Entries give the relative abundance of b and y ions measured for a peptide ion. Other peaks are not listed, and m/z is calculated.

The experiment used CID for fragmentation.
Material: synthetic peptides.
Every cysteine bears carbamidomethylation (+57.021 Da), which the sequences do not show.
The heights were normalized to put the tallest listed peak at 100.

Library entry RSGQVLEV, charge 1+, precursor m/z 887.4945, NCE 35
770.416   100 (b7)
641.373   17 (b6)
429.220   7 (b4)
528.289   6 (b5)
731.393   2 (y7)
301.162   1 (b3)
360.213   1 (y3)
644.361   1 (y6)
459.281   1 (y4)
587.340   1 (y5)

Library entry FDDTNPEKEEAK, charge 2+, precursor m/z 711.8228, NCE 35
830.425   100 (y7)
580.775   70 (y10 2+)
1205.496   44 (b10)
523.262   32 (y9 2+)
944.468   22 (y8)
604.330   19 (y5)
1276.533   18 (b11)
638.289   14 (y11 2+)
638.770   14 (b11 2+)
593.220   12 (b5)
1045.516   12 (y9)
218.150   11 (y2)
476.235   10 (y4)
378.130   10 (b3)
1076.453   8 (b9)
1160.543   7 (y10)
263.103   7 (b2)
479.177   6 (b4)
347.193   6 (y3)
415.716   6 (y7 2+)
819.316   5 (b7)
472.738   3 (y8 2+)
690.273   3 (b6)
733.373   3 (y6)
947.411   2 (b8)
1275.570   1 (y11)
474.209   1 (b8 2+)
538.730   1 (b9 2+)
367.190   1 (y6 2+)

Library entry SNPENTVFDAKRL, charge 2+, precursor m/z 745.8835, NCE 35
645.346   100 (y11 2+)
487.335   11 (y4)
1063.589   8 (y9)
848.499   7 (y7)
749.430   6 (y6)
949.547   6 (y8)
602.286   6 (b11 2+)
602.362   6 (y5)
1289.685   6 (y11)
680.336   6 (b12 2+)
532.298   3 (y9 2+)
702.367   2 (y12 2+)
288.203   2 (y2)
416.298   2 (y3)
643.268   1 (b6)
1004.432   1 (b9)
1192.632   1 (y10)
542.221   1 (b5)
428.178   1 (b4)
889.405   1 (b8)
1075.469   1 (b10)
1203.564   1 (b11)
299.135   1 (b3)
475.277   1 (y8 2+)
375.219   1 (y6 2+)
1403.728   1 (y12)

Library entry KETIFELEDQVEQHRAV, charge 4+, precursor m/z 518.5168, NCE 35
605.794   100 (y10 2+)
662.336   63 (y11 2+)
541.273   55 (y9 2+)
441.893   45 (y11 3+)
748.388   32 (b6)
472.277   26 (b4)
726.857   23 (y12 2+)
495.761   20 (b8 2+)
431.239   17 (b7 2+)
619.345   15 (b5)
374.697   15 (b6 2+)
533.930   12 (y13 3+)
483.759   12 (y8 2+)
482.283   9 (y4)
484.907   8 (y12 3+)
419.730   7 (y7 2+)
404.199   6 (y10 3+)
310.176   5 (b5 2+)
610.342   5 (y5)
258.145   5 (b2)
370.196   5 (y6 2+)
361.184   5 (y9 3+)
861.472   4 (b7)
651.994   4 (b16 3+)
617.304   3 (b10 2+)
628.315   3 (b15 3+)
648.322   3 (y16 3+)
553.274   3 (b9 2+)
800.392   2 (y13 2+)
359.193   2 (b3)
666.838   1 (b11 2+)
322.842   1 (y8 3+)
345.224   1 (y3)
907.458   1 (y15 2+)
571.625   1 (y14 3+)
305.675   1 (y5 2+)
739.385   1 (y6)
576.281   1 (b14 3+)
731.359   1 (b12 2+)
247.133   1 (y6 3+)
990.514   1 (b8)
838.453   1 (y7)
180.100   1 (b3 2+)
173.116   1 (y3 2+)
280.156   1 (y7 3+)
189.123   1 (y2)
795.388   1 (b13 2+)
204.119   1 (y5 3+)
941.968   1 (b15 2+)

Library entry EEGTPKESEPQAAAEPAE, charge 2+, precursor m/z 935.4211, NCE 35
1554.692   100 (b15)
1554.728   100 (y15)
883.416   62 (y9)
316.114   52 (b3)
316.150   52 (y3)
727.344   46 (y14 2+)
987.427   38 (b9)
1425.649   30 (b14)
861.894   27 (b17 2+)
777.850   25 (b15 2+)
777.868   25 (y15 2+)
806.378   21 (y16 2+)
1453.681   21 (y14)
1354.612   17 (b13)
1283.575   14 (b12)
445.193   11 (y4)
1228.533   9 (y12)
771.352   9 (b7)
858.384   7 (b8)
587.267   7 (y6)
1012.458   7 (y10)
642.291   6 (b12 2+)
642.309   6 (b6)
658.304   5 (y7)
1099.490   5 (y11)
1212.538   4 (b11)
516.230   4 (y5)
713.328   3 (b14 2+)
1356.628   3 (y13)
417.162   2 (b4)
826.376   2 (b16 2+)
514.214   2 (b5)
786.363   1 (y8)
1611.750   1 (y16)

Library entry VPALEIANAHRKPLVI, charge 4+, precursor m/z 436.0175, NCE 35
411.259   100 (y11 3+)
559.843   73 (y10 2+)
510.292   36 (b5)
616.385   25 (y11 2+)
623.376   16 (b6)
373.565   14 (y10 3+)
381.250   8 (b4)
467.303   6 (y8 2+)
680.907   5 (y12 2+)
737.449   5 (y13 2+)
755.946   4 (b14 2+)
349.886   4 (y9 3+)
491.968   3 (y13 3+)
197.128   3 (b2)
132.102   2 (y1)
268.166   2 (b3)
772.967   1 (y14 2+)
694.413   1 (b7)
311.871   1 (y8 3+)
363.255   1 (y6 2+)
508.780   1 (b10 2+)
231.170   1 (y2)
344.254   1 (y3)
569.402   1 (y5)
808.456   1 (b8)
441.307   1 (y4)
699.404   1 (b13 2+)
725.503   1 (y6)
288.192   1 (y7 3+)
586.830   1 (b11 2+)
285.205   1 (y5 2+)
862.562   1 (y7)
650.878   1 (b12 2+)
879.493   1 (b9)

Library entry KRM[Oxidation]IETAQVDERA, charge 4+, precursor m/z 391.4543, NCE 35
487.758   100 (b8 2+)
490.226   58 (y4)
325.508   33 (b8 3+)
375.199   29 (y3)
423.729   22 (b7 2+)
432.239   22 (b3)
537.292   19 (b9 2+)
589.294   19 (y5)
295.151   14 (y5 2+)
245.616   11 (y4 2+)
246.156   11 (y2)
491.921   9 (b12 3+)
358.531   7 (b9 3+)
478.905   7 (y12 3+)
359.180   6 (y6 2+)
439.887   2 (b11 3+)
273.165   2 (b4 2+)
337.686   1 (b5 2+)
282.822   1 (b7 3+)
594.806   1 (b10 2+)
445.222   1 (y8 2+)
285.203   1 (b2)
259.143   1 (b6 3+)
188.103   1 (y3 2+)
566.286   1 (y10 2+)
545.323   1 (b4)
225.460   1 (b5 3+)
674.365   1 (b5)
717.353   1 (y6)
659.327   1 (b11 2+)
144.751   1 (b3 3+)
182.446   1 (b4 3+)
846.450   1 (b7)
143.105   1 (b2 2+)
775.413   1 (b6)
123.582   1 (y2 2+)
889.437   1 (y8)
388.210   1 (b6 2+)
737.378   1 (b12 2+)

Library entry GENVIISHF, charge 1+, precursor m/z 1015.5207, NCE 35
850.442   100 (b8)
503.261   46 (y4)
390.177   40 (y3)
829.457   25 (y7)
616.345   25 (y5)
626.351   24 (b6)
513.267   22 (b5)
713.383   17 (b7)
303.145   15 (y2)
400.183   10 (b4)
715.414   8 (y6)
301.114   3 (b3)
958.499   1 (y8)

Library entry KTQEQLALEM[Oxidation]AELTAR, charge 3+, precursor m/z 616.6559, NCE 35
589.330   100 (y5)
594.800   85 (b10 2+)
460.288   69 (y4)
660.367   61 (y6)
487.251   56 (b4)
347.204   52 (y3)
801.906   51 (b14 2+)
525.268   49 (y9 2+)
799.431   45 (b7)
751.382   43 (b13 2+)
728.394   40 (b6)
807.403   30 (y7)
694.840   29 (b12 2+)
630.319   26 (b11 2+)
912.515   25 (b8)
936.445   25 (y8)
404.205   24 (y7 2+)
521.282   23 (b9 2+)
837.424   23 (b15 2+)
400.219   19 (b7 2+)
468.726   19 (y8 2+)
860.433   19 (y15 2+)
809.909   18 (y14 2+)
246.156   18 (y2)
745.880   16 (y13 2+)
244.129   15 (b4 2+)
358.208   14 (b3)
1041.557   13 (b9)
1049.530   13 (y9)
330.687   10 (y6 2+)
681.358   10 (y12 2+)
364.701   7 (b6 2+)
308.158   5 (b5 2+)
295.169   4 (y5 2+)
175.119   4 (y1)
230.150   3 (b2)
1120.567   1 (y10)
174.106   1 (y3 2+)
1233.651   1 (y11)

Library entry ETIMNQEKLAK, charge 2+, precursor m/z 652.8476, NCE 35
537.802   100 (y9 2+)
588.326   86 (y10 2+)
588.372   86 (y5)
830.473   86 (y7)
961.514   82 (y8)
481.260   49 (y8 2+)
1158.582   49 (b10)
589.265   33 (b5)
716.430   31 (y6)
459.329   29 (y4)
218.150   22 (y2)
1087.545   22 (b9)
544.276   21 (b9 2+)
1074.598   20 (y9)
717.324   18 (b6)
579.795   17 (b10 2+)
331.234   17 (y3)
415.740   14 (y7 2+)
846.366   13 (b7)
344.182   9 (b3)
1175.645   6 (y10)
475.222   5 (b4)
231.098   4 (b2)
974.461   2 (b8)

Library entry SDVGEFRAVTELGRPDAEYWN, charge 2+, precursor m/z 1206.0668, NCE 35
865.429   100 (b16 2+)
1105.037   80 (y19 2+)
965.469   15 (b18 2+)
962.471   14 (y16 2+)
1140.040   12 (b20 2+)
1047.000   7 (b19 2+)
1107.485   4 (y9)
759.389   4 (b14 2+)
1220.569   4 (y10)
1191.564   4 (b11)
1162.551   3 (y20 2+)
894.363   2 (y7)
1517.771   2 (b14)
961.474   2 (b9)
1304.648   2 (b12)
791.368   2 (b7)
1620.765   2 (y14)
900.947   2 (b17 2+)
1055.503   2 (y18 2+)
1450.660   1 (y12)
1361.670   1 (b13)
1062.521   1 (b10)
888.937   1 (y15 2+)
1050.464   1 (y8)
807.915   1 (b15 2+)
1549.728   1 (y13)
1026.992   1 (y17 2+)
862.405   1 (b8)
1349.612   1 (y11)
1729.850   1 (b16)
611.246   1 (y4)
488.199   1 (b5)
797.310   1 (y6)
635.267   1 (b6)
596.286   1 (b11 2+)
681.338   1 (b13 2+)
610.788   1 (y10 2+)
725.833   1 (y12 2+)
652.828   1 (b12 2+)
682.283   1 (y5)
1614.823   1 (b15)

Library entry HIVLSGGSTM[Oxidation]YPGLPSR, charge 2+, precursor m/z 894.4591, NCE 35
1537.768   100 (y15)
626.362   93 (y6)
1162.556   80 (b11)
1325.615   77 (y13)
1429.714   77 (b14)
1238.583   63 (y12)
1438.699   63 (y14)
359.204   44 (y3)
1181.562   30 (y11)
789.425   30 (y7)
999.493   23 (b10)
463.303   20 (b4)
1037.508   19 (y9)
350.219   16 (b3)
550.335   15 (b5)
1124.541   15 (y10)
751.410   15 (b8)
607.356   12 (b6)
936.461   11 (y8)
664.378   10 (b7)
529.309   7 (y5)
852.457   5 (b9)
1613.799   5 (b16)
1259.609   5 (b12)
769.388   5 (y15 2+)
1316.630   4 (b13)
472.288   3 (y4)
251.150   3 (b2)
825.930   2 (y16 2+)
1650.852   2 (y16)
663.311   2 (y13 2+)
591.285   1 (y11 2+)
619.795   1 (y12 2+)
715.361   1 (b14 2+)
500.250   1 (b10 2+)
630.308   1 (b12 2+)
262.151   1 (y2)
519.258   1 (y9 2+)
1526.767   1 (b15)
581.782   1 (b11 2+)